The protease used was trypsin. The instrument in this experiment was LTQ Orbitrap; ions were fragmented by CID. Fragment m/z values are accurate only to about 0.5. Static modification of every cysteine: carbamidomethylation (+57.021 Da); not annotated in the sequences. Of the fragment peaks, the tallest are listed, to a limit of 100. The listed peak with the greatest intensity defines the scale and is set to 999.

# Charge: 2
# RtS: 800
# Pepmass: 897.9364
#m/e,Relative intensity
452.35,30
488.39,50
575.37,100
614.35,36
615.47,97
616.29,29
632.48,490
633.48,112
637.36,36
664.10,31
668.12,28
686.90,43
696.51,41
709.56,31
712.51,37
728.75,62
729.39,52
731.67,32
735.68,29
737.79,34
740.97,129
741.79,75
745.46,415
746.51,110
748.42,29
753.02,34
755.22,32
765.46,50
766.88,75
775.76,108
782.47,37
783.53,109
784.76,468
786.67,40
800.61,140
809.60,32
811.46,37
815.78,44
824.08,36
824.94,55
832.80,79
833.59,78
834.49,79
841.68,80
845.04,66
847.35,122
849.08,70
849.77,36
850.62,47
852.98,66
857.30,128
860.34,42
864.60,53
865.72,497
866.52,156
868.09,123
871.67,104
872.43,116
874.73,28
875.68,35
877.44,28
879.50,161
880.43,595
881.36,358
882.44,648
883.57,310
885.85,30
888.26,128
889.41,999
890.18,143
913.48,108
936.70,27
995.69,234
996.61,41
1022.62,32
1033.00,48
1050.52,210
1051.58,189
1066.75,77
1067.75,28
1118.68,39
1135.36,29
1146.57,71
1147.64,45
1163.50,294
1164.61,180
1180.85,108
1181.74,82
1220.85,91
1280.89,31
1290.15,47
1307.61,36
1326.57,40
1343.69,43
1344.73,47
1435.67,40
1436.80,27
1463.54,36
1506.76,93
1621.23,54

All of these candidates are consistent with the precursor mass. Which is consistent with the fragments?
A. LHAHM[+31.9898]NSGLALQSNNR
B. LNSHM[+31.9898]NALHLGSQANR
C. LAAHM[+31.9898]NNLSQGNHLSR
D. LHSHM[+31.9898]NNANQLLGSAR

Choice B (LNSHM[+31.9898]NALHLGSQANR). Totals of matched b and y ions: 7 for A, 24 for B, 5 for C and 8 for D.

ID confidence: 90%
Assigned peaks:
452.35	b4
488.39	y4
575.37	y5
614.35	y6-18
615.47	b5 or y6-17
632.48	y6
633.48	y6 13C
729.39	b6
740.97	y13^2+
745.46	y7
746.51	y7 13C
782.47	b7-18
783.53	b7-17
784.76	y14^2+
800.61	b7
841.68	y15^2+
864.60	y8-18
882.44	y8
883.57	y8 13C
889.41	precursor-18^2+
913.48	b8
995.69	y9
996.61	y9 13C
1050.52	b9
1066.75	y10
1067.75	y10 13C
1146.57	b10-17
1147.64	b10-17 13C
1163.50	b10
1164.61	b10 13C
1180.85	y11
1181.74	y11 13C
1220.85	b11
1307.61	b12
1343.69	y12
1435.67	b13
1436.80	b13 13C
1506.76	b14